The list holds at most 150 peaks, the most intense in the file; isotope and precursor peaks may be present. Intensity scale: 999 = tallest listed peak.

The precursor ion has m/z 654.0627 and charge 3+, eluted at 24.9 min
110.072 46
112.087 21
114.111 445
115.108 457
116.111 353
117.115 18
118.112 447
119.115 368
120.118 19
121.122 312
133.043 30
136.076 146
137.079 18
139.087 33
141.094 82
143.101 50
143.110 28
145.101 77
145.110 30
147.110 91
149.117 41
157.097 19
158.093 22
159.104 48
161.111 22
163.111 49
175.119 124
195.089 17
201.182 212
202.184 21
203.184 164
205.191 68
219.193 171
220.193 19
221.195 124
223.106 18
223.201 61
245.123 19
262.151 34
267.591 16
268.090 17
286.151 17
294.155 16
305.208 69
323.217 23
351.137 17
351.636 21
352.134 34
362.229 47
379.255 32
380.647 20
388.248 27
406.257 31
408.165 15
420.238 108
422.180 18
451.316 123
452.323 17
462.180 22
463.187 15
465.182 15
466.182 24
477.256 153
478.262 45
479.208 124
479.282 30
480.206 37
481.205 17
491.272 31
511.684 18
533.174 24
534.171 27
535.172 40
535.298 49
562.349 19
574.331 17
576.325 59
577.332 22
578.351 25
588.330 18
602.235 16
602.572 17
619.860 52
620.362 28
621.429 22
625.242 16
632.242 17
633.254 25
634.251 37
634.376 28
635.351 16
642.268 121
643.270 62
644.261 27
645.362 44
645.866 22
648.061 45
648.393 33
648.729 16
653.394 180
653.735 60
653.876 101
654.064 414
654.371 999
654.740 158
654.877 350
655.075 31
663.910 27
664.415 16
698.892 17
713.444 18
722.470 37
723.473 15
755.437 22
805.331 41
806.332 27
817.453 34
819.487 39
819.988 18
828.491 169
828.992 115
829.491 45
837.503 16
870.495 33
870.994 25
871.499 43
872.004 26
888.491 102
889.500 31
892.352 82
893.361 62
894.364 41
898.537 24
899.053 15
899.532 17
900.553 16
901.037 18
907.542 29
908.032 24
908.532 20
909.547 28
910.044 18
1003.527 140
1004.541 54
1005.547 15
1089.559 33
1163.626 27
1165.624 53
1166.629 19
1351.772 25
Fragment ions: 451.316 (y1 +K(itraq8)), 621.429 (y3 +GI), 722.470 (y4 +T), 837.503 (y5 +D), 663.910 (y7 2+ +GK(itraq8)), 713.444 (y8 2+ +V), 406.257 (b1 +(itraq8)-T), 535.298 (b2 +E), 634.376 (b3 +V), 562.349 (b5 2+ +GK(itraq8)), 619.860 (b6 2+ +D), 698.892 (b8 2+ +TG), 755.437 (b9 2+ +I), 819.487 (y5-H2O), 648.061 (p-H2O 3+), 654.064 (p 3+), 114.111 (reporter), 115.108 (reporter), 116.111 (reporter), 117.115 (reporter), 118.112 (reporter), 119.115 (reporter), 120.118 (reporter), 121.122 (reporter), 452.323 (y1 isotope), 620.362 (b6 2+ isotope), 648.393 (p-H2O 3+ isotope), 648.729 (p-H2O 3+ 2nd isotope), 664.415 (y7 2+ isotope), 723.473 (y4 isotope)
Best match: (itraq8)-TEVGK(itraq8)DTGIK(itraq8)
Reliability: 90%
Modifications: an iTRAQ 8-plex tag on the N-terminus, an iTRAQ 8-plex tag on K5 and an iTRAQ 8-plex tag on K10
Elemental formula: C65[13C]21H150N21[15N]3O26
Theoretical neutral mass: 1959.1769 Da
Mass error: -5.4 ppm
Backbone bonds with an ion: 8 of 9
From protein: Neural-cadherin (C7M84_013360, A0A3R7PEK9)
Location: 956-965
Measured neutral mass: 1959.166 Da
Probably co-isolated: (itraq8)-DAGSVSALQR, charge 2, m/z 654.36; its peaks: 175.119 (y1), 491.272 (b2), 574.331 (y5), 817.453 (y8), 888.491 (y9), 1005.547 (b8)

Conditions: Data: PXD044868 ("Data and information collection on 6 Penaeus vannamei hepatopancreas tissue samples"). Source organism: Penaeus vannamei. Conditions of this sample: material: hepatopancreas; treatment: white spot syndrome virus infection; time: 12 h post infection. The digestion used trypsin. MS/MS acquired on Q Exactive HF.